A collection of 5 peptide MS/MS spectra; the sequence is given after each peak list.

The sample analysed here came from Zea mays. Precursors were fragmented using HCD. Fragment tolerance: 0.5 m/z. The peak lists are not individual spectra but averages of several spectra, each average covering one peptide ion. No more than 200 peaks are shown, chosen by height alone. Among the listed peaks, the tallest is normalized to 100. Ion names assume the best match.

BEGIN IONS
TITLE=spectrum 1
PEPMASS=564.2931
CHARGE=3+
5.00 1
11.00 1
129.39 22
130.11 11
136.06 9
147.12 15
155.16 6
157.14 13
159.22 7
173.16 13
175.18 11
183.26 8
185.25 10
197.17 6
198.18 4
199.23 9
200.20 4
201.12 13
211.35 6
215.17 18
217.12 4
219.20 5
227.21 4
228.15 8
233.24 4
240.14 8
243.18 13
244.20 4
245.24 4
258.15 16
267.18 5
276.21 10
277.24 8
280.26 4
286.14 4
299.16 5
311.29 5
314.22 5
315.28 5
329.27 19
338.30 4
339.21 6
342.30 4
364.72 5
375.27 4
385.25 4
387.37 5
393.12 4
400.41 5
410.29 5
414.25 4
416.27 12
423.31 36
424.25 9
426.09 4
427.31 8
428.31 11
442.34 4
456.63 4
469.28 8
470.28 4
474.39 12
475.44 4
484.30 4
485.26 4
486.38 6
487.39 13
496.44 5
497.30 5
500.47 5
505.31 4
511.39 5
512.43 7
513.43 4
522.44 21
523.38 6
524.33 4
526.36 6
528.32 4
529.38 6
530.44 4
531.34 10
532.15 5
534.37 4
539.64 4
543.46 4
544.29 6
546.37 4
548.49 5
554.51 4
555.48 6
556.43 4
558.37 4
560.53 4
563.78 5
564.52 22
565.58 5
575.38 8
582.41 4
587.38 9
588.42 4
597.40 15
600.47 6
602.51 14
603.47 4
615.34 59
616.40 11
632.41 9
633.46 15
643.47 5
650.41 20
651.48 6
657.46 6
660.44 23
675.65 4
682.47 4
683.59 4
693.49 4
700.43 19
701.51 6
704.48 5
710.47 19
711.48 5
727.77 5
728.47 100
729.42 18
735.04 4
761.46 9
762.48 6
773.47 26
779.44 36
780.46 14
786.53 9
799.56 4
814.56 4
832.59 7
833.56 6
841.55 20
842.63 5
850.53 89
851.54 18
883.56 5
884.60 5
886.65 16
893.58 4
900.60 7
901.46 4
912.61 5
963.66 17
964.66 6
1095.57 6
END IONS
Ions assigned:
- b8, 728.47
- y7, 850.53
- b7, 615.34
- y6, 779.44
- y3, 423.31
- y12^2, 660.44
- y4, 522.44
- y5, 650.41
- b9, 841.55
- b8-H2O, 710.47
- b8 13C, 729.42
- y7 13C, 851.54
- y8, 963.66
- y1, 147.12
- b7-H2O, 597.40
- y6 13C, 780.46
- b5, 487.39
- b7 13C, 616.40
- y2, 276.21
- a7, 587.38
- y6-H2O, 761.46
- y3 13C, 424.25
- y5-H2O, 632.41
- b5-H2O, 469.28
- b6, 544.29
- y4 13C, 523.38
- y5 13C, 651.48
- y8 13C, 964.66
- b10, 912.61
- b3, 315.28
- b9 13C, 842.63
- b8-H2O 13C, 711.48
Possible identities:
1. KADGN(+0.98)GALIAEQVFEK: firm, 99%

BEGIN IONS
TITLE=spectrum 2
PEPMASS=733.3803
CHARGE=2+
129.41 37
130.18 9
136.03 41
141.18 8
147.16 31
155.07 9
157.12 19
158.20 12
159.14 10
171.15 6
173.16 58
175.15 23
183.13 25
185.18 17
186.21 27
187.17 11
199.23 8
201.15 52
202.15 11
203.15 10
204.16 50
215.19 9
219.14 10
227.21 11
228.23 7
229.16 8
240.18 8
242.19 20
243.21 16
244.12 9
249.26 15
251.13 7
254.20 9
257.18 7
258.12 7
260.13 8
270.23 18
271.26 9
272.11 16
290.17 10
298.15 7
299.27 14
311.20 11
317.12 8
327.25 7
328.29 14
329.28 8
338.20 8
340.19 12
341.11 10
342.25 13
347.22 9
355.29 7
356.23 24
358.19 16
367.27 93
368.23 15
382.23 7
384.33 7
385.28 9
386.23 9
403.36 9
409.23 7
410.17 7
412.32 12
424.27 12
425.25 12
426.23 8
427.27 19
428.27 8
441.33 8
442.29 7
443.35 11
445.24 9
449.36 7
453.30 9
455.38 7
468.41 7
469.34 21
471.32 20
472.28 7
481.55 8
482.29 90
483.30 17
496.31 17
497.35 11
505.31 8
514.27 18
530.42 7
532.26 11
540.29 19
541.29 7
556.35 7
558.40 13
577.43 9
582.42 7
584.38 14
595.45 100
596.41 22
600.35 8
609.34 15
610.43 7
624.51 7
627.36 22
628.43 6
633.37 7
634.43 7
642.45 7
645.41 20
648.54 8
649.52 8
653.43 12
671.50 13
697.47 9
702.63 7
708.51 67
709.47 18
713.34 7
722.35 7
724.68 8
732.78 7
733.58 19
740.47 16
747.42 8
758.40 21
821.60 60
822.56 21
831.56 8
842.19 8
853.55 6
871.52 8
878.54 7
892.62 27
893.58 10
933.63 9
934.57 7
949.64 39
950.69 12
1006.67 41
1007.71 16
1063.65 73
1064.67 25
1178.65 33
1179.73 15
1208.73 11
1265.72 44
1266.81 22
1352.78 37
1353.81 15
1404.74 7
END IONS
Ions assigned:
- y5, 595.45
- y3, 367.27
- y4, 482.29
- y11, 1063.65
- y6, 708.51
- y7, 821.60
- a2, 173.16
- b2, 201.15
- y2, 204.16
- y13, 1265.72
- Y immonium, 136.03
- y10, 1006.67
- y9, 949.64
- y14, 1352.78
- y12, 1178.65
- y1, 147.16
- y8, 892.62
- y2-H2O, 186.21
- y11 13C, 1064.67
- b2-H2O, 183.13
- b8-H2O, 627.36
- y13 13C, 1266.81
- y5 13C, 596.41
- b9, 758.40
- y7 13C, 822.56
- b8, 645.41
- y6 13C, 709.47
- b3-H2O, 270.23
- y4 13C, 483.30
- y10 13C, 1007.71
- b9-H2O, 740.47
- y3 13C, 368.23
- y12 13C, 1179.73
- y14 13C, 1353.81
- y9 13C, 950.69
- y8 13C, 893.58
- b4-H2O, 385.28
- b4, 403.36
- b10, 871.52
- p-H2O^2, 724.68
- y13^2, 633.37
- b7-H2O, 556.35
- b10-H2O, 853.55
- b8-H2O 13C, 628.43
Possible identities:
1. ISSDGGGALIIDYGK: firm, 99%

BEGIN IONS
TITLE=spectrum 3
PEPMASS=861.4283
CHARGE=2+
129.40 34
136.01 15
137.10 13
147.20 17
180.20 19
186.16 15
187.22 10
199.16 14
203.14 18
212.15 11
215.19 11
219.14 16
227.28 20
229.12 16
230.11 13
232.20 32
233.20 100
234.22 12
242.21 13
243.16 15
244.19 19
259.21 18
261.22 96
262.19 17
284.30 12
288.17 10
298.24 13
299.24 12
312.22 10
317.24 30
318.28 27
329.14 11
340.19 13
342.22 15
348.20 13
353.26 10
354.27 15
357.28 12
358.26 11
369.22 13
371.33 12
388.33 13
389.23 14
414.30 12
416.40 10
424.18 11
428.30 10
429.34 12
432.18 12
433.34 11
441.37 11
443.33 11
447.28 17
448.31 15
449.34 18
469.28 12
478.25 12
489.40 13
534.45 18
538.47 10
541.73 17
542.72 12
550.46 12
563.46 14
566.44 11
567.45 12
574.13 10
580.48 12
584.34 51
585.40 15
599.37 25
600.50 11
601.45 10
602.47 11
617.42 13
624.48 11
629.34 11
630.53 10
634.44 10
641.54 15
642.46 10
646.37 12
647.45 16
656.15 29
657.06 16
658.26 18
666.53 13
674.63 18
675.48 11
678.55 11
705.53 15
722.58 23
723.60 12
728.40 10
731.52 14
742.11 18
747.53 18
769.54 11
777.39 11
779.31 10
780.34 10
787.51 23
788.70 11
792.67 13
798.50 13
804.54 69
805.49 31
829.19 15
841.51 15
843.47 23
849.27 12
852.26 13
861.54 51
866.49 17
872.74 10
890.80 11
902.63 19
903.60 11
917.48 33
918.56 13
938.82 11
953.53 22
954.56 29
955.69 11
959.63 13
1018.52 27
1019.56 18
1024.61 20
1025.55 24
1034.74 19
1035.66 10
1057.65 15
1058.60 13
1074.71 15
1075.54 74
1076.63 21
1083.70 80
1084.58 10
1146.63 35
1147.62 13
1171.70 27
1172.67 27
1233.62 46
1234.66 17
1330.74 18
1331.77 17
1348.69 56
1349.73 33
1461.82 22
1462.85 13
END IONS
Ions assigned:
- a2, 233.20
- y2 or b2, 261.22
- y10, 1075.54
- y7, 804.54
- y13, 1348.69
- y5, 584.34
- y12, 1233.62
- y11, 1146.63
- y13 13C, 1349.73
- y8, 917.48
- y9, 1018.52
- y14 or b14, 1461.82
- y10 13C, 1076.63
- y2-NH3 or b2-NH3, 244.19
- y9 13C, 1019.56
- y6, 747.53
- y12 13C, 1234.66
- y4, 447.28
- y1, 147.20
- b6, 647.45
- y5 13C, 585.40
- b2-H2O or y2-H2O, 243.16
- y14^2 or b14^2, 731.52
- b4, 489.40
- y11 13C, 1147.62
- b6-H2O, 629.34
- y10^2, 538.47
Possible identities:
1. FLIDSAGTIGYHEGNK: firm, 99%

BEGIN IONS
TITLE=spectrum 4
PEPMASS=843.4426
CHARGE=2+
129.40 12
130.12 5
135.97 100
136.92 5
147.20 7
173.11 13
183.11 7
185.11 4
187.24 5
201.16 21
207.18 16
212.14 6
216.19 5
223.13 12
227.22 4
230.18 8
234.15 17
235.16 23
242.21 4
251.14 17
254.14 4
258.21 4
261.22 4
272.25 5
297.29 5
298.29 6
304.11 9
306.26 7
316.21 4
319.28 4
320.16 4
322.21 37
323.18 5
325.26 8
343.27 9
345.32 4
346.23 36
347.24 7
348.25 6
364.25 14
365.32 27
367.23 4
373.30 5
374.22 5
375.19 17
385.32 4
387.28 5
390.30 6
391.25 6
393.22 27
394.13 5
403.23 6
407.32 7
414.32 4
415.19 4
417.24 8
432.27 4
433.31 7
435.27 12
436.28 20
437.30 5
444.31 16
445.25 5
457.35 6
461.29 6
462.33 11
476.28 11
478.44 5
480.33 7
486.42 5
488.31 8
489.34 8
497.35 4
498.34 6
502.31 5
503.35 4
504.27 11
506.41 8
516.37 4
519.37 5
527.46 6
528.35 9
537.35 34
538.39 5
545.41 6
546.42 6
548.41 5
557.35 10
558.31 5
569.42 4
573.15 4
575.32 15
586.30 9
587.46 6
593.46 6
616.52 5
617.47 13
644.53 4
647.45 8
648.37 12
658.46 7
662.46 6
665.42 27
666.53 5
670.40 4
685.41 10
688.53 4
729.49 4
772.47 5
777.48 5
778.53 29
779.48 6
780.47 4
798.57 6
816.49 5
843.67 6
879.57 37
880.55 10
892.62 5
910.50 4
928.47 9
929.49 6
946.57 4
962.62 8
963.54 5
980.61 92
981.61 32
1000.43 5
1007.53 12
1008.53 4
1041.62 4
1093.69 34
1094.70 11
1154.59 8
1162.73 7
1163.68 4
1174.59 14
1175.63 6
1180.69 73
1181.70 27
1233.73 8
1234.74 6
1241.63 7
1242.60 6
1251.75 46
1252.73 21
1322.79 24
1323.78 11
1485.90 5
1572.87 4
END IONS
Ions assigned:
- Y immonium, 135.97
- y9, 980.61
- y11, 1180.69
- y12, 1251.75
- y8, 879.57
- b3-H2O, 346.23
- y10, 1093.69
- y5, 537.35
- y9 13C, 981.61
- y7, 778.53
- y6, 665.42
- y11 13C, 1181.70
- y3, 365.32
- y13, 1322.79
- y12 13C, 1252.73
- b2, 201.16
- y4, 436.28
- y2, 234.15
- b6-H2O, 575.32
- b3, 364.25
- a2, 173.11
- y12-H2O^2, 617.47
- b4, 435.27
- y6-NH3, 648.37
- y10 13C, 1094.70
- y13 13C, 1323.78
- y8 13C, 880.55
- b4-H2O, 417.24
- y6-H2O, 647.45
- b5-H2O, 488.31
- b5, 506.41
- y9-H2O, 962.62
- a4, 407.32
- y1, 147.20
- b2-H2O, 183.11
- y11-H2O, 1162.73
- b6, 593.46
- y14, 1485.90
- y5 13C, 538.39
- a5, 478.44
- y2-H2O, 216.19
- y6 13C, 666.53
- y5-H2O, 519.37
- y4 13C, 437.30
- y15, 1572.87
- b7-H2O, 688.53
Possible identities:
1. ISYAASLTTLQTAMSK: firm, 99%

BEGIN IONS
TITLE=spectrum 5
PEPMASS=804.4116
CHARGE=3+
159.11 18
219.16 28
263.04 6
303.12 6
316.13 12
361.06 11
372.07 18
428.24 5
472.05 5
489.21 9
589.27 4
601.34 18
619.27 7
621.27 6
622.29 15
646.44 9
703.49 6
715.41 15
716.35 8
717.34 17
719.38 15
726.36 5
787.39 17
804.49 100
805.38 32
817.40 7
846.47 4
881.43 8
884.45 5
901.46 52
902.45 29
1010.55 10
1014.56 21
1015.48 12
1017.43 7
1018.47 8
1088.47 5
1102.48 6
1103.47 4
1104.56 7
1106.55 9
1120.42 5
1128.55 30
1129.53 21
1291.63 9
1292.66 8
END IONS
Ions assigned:
- y8, 901.46
- y10, 1128.55
- y8 13C, 902.45
- a2, 219.16
- y10 13C, 1129.53
- y9, 1014.56
- y5, 601.34
- b6, 717.34
- y6, 715.41
- y9 13C, 1015.48
- b3, 361.06
- y11^2, 646.44
- y11, 1291.63
- y6 13C, 716.35
- y11 13C, 1292.66
- b10-H2O, 1102.48
- b10, 1120.42
- y8-NH3, 884.45
Possible identities:
1. FVNEQVSSQTYNLDANLSLLR: good, 90%